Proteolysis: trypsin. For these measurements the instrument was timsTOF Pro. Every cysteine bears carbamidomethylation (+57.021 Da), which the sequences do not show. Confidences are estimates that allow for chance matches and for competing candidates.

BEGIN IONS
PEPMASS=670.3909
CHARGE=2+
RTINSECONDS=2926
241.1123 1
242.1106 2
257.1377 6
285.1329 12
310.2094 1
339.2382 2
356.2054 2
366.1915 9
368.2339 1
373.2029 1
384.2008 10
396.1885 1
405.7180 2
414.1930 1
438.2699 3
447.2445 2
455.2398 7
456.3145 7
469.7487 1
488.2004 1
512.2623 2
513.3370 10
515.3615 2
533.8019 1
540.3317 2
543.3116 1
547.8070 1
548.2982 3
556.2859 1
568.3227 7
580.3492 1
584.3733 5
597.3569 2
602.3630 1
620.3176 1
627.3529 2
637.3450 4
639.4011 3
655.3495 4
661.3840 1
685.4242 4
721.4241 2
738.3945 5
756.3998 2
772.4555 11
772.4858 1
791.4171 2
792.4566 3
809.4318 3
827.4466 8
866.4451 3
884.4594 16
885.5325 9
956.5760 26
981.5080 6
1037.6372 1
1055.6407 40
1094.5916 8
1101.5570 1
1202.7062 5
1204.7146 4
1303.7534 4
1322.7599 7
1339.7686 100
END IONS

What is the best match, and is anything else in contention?
  HFVALSTAGPLVK, 99%

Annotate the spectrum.
257.1377: a2
285.1329: b2
310.2094: PLV internal
356.2054: a3
366.1915: b3-H2O
384.2008: b3
455.2398: b4
456.3145: y4
513.3370: y5
547.8070: b11^2
568.3227: b5
584.3733: y6
637.3450: b6-H2O
655.3495: b6
661.3840: precursor-H2O^2
685.4242: y7
738.3945: b7-H2O
756.3998: b7
772.4555: y8
809.4318: b8-H2O
827.4466: b8
866.4451: b9-H2O
884.4594: b9
885.5325: y9
956.5760: y10
981.5080: b10
1037.6372: y11-H2O
1055.6407: y11
1094.5916: b11
1202.7062: y12
1339.7686: precursor